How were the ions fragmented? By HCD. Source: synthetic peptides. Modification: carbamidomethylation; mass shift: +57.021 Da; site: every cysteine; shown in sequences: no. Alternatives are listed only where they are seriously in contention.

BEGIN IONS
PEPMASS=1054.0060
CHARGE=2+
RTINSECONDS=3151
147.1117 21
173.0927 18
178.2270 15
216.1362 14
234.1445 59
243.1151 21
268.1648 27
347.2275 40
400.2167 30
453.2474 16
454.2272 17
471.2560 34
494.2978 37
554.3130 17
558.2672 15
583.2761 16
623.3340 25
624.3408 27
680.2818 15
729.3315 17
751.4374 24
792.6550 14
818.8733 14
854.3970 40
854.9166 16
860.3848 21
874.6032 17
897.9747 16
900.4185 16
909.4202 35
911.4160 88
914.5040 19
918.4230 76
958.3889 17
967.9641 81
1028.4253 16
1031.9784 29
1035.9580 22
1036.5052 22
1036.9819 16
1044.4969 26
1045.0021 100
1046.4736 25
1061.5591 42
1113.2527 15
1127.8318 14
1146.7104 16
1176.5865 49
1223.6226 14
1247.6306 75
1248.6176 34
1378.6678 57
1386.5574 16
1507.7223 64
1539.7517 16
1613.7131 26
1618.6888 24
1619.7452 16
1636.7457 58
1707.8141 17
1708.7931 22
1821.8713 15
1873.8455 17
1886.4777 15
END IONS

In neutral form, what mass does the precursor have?
Result 2105.997 Da; calc: (m/z − 1.00728) × 2.

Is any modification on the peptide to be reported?
No modifications to list.

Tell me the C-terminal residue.
That is lysine (K).

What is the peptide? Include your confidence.
ATLNAEEMADFYKEFLSK (prob. 0.99)

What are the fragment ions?
1045.0021,p-H2O++
911.4160,y15++
967.9641,y16++
1247.6306,y10
1507.7223,y12
234.1445,y2
1636.7457,y13
1378.6678,y11
1176.5865,y9
1061.5591,y8
854.3970,y14++
347.2275,y3
494.2978,y4
471.2560,b5
400.2167,b4
268.1648,b3-H2O
1613.7131,b14
623.3340,y5
751.4374,y6
147.1117,y1
860.3848,b8
914.5040,y7
173.0927,b2
1873.8455,b16
1707.8141,y14
729.3315,b7
454.2272,b5-NH3
453.2474,b5-H2O
1619.7452,y13-NH3
1028.4253,b10-H2O
583.2761,b6-NH3
1821.8713,y15
818.8733,y13++
216.1362,y2-H2O

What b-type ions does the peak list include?
b2, b4, b5, b7, b8, b14 and b16.

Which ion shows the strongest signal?
What appears at m/z 1045.0021 is p-H2O++, namely the whole peptide after loss of water.

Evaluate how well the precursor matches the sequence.
We calculate m/z 1054.0063, so the error is -0.2 ppm.